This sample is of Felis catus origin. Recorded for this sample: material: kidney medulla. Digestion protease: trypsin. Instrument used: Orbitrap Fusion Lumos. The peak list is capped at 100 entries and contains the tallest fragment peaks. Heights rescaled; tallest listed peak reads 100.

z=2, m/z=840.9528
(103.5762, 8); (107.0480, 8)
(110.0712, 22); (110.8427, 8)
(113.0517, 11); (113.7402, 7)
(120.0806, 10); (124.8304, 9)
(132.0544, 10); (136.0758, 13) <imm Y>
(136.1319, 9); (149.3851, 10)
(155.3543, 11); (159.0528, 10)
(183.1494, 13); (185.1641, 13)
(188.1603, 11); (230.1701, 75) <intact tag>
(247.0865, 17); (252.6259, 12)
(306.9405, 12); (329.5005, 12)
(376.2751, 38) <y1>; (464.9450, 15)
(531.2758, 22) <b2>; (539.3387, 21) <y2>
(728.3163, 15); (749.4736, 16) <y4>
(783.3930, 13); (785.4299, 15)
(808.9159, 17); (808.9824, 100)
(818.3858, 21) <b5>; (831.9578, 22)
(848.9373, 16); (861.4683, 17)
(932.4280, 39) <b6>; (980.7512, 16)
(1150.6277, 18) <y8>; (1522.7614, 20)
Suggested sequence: (tmt)-WDTGENPIYK(tmt)
Confidence: secure, 99%
Next best: -
Modified residues: a TMT 6/10/11-plex tag on the N-terminus and a TMT 6/10/11-plex tag on K10 | Elemental formula: C72[13C]8H119N15[15N]2O22 | Calculated monoisotopic mass: 1679.8925 Da | Explained intensity: 35% | Protein: Integrin beta-1 (ITGB1, P53713) | Location: 775-784 | Observed mass: 1679.891 Da